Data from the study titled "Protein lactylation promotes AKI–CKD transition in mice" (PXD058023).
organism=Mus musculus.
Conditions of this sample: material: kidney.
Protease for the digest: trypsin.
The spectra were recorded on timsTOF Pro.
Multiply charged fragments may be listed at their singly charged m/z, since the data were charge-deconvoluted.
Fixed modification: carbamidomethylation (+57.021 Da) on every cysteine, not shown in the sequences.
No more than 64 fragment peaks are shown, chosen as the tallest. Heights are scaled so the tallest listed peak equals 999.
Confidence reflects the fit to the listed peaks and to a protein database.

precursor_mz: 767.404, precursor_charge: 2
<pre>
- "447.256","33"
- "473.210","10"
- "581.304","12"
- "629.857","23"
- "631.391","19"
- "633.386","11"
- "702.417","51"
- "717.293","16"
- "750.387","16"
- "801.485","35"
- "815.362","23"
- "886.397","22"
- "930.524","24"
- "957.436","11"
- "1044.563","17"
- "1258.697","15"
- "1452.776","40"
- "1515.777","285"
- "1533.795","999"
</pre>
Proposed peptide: QM[+15.9949]K[+86.0368]NEVAALTAAGK (confidence 0.40); or something else (confidence 0.60)
Measured neutral mass: 1532.793 Da
Fragment annotation: 447.256 -> y5 | 473.210 -> b3-NH3 | 629.857 -> y12++ | 702.417 -> y8 | 801.485 -> y9 | 815.362 -> b6-NH3 | 886.397 -> b7-NH3 | 930.524 -> y10 | 957.436 -> b8-NH3 | 1044.563 -> y11 | 1258.697 -> y12 | 1533.795 -> prec